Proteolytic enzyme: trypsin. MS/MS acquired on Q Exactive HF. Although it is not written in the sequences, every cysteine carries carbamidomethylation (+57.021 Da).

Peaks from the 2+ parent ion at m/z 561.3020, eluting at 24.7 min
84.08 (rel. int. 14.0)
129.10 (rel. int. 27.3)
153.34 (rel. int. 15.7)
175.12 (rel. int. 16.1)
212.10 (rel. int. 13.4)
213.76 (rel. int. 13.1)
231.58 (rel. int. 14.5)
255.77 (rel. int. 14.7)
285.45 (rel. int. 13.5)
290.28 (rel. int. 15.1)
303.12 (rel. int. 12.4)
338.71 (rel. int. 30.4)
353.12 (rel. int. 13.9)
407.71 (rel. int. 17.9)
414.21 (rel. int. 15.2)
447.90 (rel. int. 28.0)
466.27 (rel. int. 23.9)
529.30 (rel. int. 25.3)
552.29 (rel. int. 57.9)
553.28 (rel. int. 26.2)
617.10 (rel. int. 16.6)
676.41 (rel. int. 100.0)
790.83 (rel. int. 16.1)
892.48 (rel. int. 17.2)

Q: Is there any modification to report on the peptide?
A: No, none to report.

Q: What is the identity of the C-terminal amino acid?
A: The residue is arginine (R).

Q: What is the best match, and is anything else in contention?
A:
1. QTTDPIYKR	0.99

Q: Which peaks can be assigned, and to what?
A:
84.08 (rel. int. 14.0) imm. K-NH3
129.10 (rel. int. 27.3) n/a
153.34 (rel. int. 15.7) n/a
175.12 (rel. int. 16.1) y1
212.10 (rel. int. 13.4) b2-H2O
213.76 (rel. int. 13.1) n/a
231.58 (rel. int. 14.5) n/a
255.77 (rel. int. 14.7) n/a
285.45 (rel. int. 13.5) n/a
290.28 (rel. int. 15.1) n/a
303.12 (rel. int. 12.4) n/a
338.71 (rel. int. 30.4) y5++
353.12 (rel. int. 13.9) n/a
407.71 (rel. int. 17.9) n/a
414.21 (rel. int. 15.2) n/a
447.90 (rel. int. 28.0) n/a
466.27 (rel. int. 23.9) y3
529.30 (rel. int. 25.3) n/a
552.29 (rel. int. 57.9) precursor-H2O++
553.28 (rel. int. 26.2) n/a
617.10 (rel. int. 16.6) n/a
676.41 (rel. int. 100.0) y5
790.83 (rel. int. 16.1) n/a
892.48 (rel. int. 17.2) y7

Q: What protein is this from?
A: histidine kinase (BATR1942_18290, A0ABN3ZF03), residues 117 to 125.

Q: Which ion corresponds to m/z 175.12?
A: Peak m/z 175.12 -> y1: the last residue (R), charge 1+.

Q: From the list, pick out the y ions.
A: y1, y3, y5 and y7.